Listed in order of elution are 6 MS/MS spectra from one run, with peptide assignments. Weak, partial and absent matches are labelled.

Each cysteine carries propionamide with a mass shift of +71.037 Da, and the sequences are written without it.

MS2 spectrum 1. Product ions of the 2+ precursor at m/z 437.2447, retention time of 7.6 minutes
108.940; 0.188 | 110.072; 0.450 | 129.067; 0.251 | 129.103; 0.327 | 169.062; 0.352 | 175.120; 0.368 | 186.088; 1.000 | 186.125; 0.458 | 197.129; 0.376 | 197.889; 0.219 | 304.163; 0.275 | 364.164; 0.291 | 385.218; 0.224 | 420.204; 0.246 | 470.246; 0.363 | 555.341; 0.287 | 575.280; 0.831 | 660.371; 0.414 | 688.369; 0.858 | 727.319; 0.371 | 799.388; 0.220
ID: unknown

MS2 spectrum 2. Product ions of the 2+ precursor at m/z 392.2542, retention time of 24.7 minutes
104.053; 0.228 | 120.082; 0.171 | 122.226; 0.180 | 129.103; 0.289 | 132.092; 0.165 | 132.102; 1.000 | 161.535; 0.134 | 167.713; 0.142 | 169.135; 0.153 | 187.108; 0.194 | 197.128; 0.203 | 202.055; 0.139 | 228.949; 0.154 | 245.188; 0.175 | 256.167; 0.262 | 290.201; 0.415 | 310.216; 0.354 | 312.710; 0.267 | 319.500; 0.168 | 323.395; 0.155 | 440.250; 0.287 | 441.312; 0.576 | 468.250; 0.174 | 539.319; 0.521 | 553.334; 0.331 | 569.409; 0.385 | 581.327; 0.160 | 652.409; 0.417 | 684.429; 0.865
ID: VDPVLIK
Confidence: 60%
Lower-ranked matches: none of these (40%)
Fragment assignments:
569.409: y5
684.429: y6
129.103: y1-H2O
187.108: a2

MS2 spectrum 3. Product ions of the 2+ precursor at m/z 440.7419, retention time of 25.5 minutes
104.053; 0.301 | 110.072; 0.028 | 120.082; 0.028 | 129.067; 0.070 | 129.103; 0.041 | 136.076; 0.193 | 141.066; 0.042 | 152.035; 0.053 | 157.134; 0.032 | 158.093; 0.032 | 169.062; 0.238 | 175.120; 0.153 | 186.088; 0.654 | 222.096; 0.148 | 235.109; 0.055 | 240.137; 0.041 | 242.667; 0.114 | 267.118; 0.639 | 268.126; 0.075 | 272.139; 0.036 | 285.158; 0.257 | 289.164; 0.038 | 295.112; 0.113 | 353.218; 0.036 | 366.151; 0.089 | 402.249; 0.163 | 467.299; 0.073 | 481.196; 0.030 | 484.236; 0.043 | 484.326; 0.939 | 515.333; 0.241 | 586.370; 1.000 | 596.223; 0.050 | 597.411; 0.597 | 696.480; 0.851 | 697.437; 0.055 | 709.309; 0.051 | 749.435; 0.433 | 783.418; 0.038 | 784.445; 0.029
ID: no peptide assigned

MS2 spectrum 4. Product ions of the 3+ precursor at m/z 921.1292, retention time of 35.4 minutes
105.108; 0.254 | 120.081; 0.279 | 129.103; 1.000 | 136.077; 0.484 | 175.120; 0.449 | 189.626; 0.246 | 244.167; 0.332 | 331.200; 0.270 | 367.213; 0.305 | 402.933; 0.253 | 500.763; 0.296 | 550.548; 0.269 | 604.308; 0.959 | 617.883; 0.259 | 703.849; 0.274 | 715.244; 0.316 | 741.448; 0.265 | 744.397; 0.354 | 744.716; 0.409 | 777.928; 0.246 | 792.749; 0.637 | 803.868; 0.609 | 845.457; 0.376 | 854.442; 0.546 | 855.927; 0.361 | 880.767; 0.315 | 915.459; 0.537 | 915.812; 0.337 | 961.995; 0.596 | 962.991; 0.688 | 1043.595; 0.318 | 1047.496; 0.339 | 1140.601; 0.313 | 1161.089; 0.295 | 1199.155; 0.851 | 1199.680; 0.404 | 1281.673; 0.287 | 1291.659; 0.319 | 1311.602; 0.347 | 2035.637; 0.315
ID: no confident match

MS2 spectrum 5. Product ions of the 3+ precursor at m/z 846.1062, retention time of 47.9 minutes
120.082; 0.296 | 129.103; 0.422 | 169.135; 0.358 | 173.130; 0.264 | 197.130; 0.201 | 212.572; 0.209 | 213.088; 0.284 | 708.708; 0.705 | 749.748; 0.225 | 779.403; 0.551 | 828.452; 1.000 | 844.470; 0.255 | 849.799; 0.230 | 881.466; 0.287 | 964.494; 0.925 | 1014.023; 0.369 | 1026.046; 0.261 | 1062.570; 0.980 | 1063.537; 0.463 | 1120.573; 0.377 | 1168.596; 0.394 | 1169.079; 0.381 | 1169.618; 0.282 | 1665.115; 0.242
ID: not identified

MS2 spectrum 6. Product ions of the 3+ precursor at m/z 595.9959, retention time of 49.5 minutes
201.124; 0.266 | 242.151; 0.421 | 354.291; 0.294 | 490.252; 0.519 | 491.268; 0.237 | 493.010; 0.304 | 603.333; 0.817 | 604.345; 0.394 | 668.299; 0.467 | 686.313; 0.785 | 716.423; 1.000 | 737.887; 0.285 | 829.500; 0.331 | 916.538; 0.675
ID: QINGASDLASLLLDEVK
Confidence: 90%
Lower-ranked matches: none found
Elemental formula: C77H132N20O28; Calculated monoisotopic mass: 1784.9520 Da; Matched intensity: 78%; Protein match: Aminotransferase (SAMN02745219_00479, A0A1M6BQT0); Order not shown by the fragments: Q1-I2, N3-D7, L8-A9, D14-K17
Fragment assignments:
490.252: y4
603.333: y5
716.423: y6
829.500: y7
916.538: y8
242.151: b2
686.313: b7
668.299: b7-H2O
201.124: SL internal

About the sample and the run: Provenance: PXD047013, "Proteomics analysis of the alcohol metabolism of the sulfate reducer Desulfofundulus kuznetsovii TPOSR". The biological material was derived from Desulfofundulus sp. TPOSR. The sample: strain: TPOSR (DSM 110707); genome: GCF_011393055.1; material: cells; treatment: lactate (20 mM) as electron donor; time: mid-exponential phase. Proteins were subjected to digestion with trypsin. How were the spectra acquired? On Orbitrap Exploris 480, using HCD.